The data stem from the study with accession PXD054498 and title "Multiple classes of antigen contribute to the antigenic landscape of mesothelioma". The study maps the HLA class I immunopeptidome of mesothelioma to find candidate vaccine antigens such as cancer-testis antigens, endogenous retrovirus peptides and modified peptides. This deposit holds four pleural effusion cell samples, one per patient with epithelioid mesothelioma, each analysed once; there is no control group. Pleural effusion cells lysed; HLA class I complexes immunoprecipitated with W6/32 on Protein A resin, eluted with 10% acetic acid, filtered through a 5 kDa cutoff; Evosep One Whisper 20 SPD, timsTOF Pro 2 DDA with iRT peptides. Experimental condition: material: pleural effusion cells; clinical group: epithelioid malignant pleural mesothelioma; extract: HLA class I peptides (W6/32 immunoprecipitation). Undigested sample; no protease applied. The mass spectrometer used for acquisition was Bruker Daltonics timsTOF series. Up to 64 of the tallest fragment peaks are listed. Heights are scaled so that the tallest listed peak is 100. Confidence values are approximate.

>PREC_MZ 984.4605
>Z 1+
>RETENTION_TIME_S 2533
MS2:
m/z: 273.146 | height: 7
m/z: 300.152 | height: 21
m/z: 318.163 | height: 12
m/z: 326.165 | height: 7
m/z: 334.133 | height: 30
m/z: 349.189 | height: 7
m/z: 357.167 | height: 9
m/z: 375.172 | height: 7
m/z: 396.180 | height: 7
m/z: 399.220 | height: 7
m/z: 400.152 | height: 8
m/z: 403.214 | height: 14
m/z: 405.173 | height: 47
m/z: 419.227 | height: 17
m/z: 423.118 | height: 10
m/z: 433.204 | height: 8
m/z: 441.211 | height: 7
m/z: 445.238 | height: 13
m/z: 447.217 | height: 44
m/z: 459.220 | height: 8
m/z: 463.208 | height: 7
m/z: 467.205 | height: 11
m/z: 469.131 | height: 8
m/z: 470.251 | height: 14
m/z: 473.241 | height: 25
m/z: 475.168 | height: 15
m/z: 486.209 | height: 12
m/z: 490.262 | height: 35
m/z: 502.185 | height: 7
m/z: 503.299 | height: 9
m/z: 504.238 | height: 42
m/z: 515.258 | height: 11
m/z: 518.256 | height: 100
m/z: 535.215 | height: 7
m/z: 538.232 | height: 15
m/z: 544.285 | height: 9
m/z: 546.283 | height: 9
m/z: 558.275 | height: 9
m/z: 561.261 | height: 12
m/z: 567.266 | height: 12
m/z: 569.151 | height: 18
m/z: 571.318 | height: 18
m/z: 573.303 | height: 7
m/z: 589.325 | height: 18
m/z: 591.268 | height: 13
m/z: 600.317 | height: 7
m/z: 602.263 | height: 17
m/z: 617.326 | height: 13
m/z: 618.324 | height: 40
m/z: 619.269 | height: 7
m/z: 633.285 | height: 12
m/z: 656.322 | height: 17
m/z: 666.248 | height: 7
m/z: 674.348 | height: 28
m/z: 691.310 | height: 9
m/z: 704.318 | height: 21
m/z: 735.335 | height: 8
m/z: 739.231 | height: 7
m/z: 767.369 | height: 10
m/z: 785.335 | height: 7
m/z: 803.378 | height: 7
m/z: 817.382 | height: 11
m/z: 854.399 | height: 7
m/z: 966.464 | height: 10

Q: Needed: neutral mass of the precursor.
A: It is 983.453 Da, since (m/z − 1.00728) × 1 gives that value.

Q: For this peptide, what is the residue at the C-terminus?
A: Tyrosine [Y].

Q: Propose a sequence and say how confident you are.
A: ALDFAVGEY
Confidence in the match: 99%

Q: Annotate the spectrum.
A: y4 at 467.205; y5 at 538.232; b3 at 300.152; b4 at 447.217; b5 at 518.256; b6 at 617.326; b7 at 674.348; b8 at 803.378; b7-H2O at 656.322; a4 at 419.227; a5 at 490.262; a6 at 589.325; parent-H2O at 966.464; internal DFA at 334.133; internal AVGE at 357.167; internal DFAV at 433.204